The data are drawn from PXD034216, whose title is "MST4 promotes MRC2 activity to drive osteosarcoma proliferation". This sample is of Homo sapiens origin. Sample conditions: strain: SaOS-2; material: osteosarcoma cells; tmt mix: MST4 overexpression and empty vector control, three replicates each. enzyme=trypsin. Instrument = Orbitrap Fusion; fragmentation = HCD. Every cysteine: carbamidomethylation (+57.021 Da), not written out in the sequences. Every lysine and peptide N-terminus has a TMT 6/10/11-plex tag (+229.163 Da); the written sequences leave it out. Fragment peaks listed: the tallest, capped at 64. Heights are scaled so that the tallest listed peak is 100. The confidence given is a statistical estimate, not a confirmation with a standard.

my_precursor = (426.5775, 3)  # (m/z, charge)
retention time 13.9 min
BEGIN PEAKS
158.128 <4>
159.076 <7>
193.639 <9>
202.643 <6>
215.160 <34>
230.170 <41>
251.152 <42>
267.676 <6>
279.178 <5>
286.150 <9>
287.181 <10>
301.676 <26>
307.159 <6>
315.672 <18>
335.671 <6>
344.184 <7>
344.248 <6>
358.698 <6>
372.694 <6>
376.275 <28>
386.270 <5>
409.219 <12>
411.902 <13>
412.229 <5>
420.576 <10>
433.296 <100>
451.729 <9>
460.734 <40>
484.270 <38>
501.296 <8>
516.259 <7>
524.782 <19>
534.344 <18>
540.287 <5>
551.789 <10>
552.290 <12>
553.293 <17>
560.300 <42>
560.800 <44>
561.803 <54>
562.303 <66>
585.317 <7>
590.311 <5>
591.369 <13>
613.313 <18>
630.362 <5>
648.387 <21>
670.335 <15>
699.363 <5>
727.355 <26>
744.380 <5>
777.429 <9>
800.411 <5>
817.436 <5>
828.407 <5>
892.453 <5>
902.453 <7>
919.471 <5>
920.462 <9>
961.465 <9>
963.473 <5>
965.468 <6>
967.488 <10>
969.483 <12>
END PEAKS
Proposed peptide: RDEGGTGK (0.99)
Mods: only the fixed ones
Formula: C47[13C]8H94N14[15N]2O18
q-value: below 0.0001
Protein: Protein ELYS (AHCTF1, Q8WYP5)
Residues: 742-749
Organism: Homo sapiens
Observed mass: 1276.711 Da
Peak labels: 159.076 internal GT; 193.639 b1++; 230.170 cleaved tag; 251.152 b2++; 267.676 y3++; 287.181 y4-H2O++; 307.159 b3-NH3++; 315.672 b3++; 335.671 b4-NH3++; 344.184 b4++; 372.694 b5++; 376.275 y1; 386.270 b1; 420.576 precursor-H2O+++; 433.296 y2; 451.729 b7++; 484.270 b2-NH3; 501.296 b2; 534.344 y3; 591.369 y4; 613.313 b3-NH3; 648.387 y5; 670.335 b4-NH3; 727.355 b5-NH3; 744.380 b5; 777.429 y6; 828.407 b6-NH3; 892.453 y7; 902.453 b7